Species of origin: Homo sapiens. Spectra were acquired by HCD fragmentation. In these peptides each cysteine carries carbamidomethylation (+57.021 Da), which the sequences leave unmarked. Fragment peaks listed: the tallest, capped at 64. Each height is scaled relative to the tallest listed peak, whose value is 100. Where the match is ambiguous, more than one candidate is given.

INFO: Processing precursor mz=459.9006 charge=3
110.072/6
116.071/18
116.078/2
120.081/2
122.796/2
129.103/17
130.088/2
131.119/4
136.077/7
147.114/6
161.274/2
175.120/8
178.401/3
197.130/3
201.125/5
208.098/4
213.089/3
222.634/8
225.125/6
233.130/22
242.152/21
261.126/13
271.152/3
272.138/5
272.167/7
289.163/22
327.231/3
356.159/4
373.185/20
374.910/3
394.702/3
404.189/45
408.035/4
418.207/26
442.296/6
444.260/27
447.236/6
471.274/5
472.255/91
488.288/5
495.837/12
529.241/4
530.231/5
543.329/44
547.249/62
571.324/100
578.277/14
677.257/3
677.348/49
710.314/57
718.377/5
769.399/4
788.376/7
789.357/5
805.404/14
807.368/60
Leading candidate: (+43.01)-SRKRPYEENR
ID confidence: fairly high
Modified residues: carbamylation on the N-terminus
Chemical formula: C56H92N22O19
Theoretical neutral mass: 1376.6909 Da
Bonds covered: 6 of 9
Protein match: Heterogeneous nuclear ribonucleoprotein U-like protein 1 (HNRNPUL1, Q9BUJ2)
Position in protein: 170-179
Species: Homo sapiens
Order not shown by the fragments: S1-R4
Fragment assignments: 175.120 is y1, 289.163 is y2, 418.207 is y3, 547.249 is y4, 710.314 is y5, 807.368 is y6, 404.189 is y6^2, 271.152 is y2-H2O, 272.138 is y2-NH3, 529.241 is y4-H2O, 789.357 is y6-H2O, 136.077 is immonium Y